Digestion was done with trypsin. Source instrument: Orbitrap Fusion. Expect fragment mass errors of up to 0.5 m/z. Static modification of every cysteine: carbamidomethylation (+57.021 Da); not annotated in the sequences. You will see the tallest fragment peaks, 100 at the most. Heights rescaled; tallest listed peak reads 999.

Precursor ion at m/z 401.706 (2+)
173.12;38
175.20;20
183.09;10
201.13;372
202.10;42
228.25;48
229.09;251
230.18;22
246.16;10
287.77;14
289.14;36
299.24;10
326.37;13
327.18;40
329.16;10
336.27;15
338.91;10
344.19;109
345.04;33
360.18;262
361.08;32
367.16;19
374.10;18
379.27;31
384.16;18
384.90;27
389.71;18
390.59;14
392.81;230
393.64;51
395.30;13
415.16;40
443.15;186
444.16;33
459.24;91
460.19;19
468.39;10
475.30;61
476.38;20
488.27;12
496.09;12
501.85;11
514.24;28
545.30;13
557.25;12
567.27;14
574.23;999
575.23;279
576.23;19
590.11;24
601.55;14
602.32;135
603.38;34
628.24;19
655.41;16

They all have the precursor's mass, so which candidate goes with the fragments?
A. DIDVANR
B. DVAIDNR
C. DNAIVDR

DIDVANR (A).

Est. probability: 98%
Annotated peaks:
201.13	a2
229.09	b2
289.14	y2
344.19	b3 or y6 2+
360.18	y3
361.08	y3 iso1
392.81	prec-H2O 2+
415.16	a4
443.15	b4
444.16	b4 iso1
459.24	y4
460.19	y4 iso1
514.24	b5
574.23	y5
575.23	y5 iso1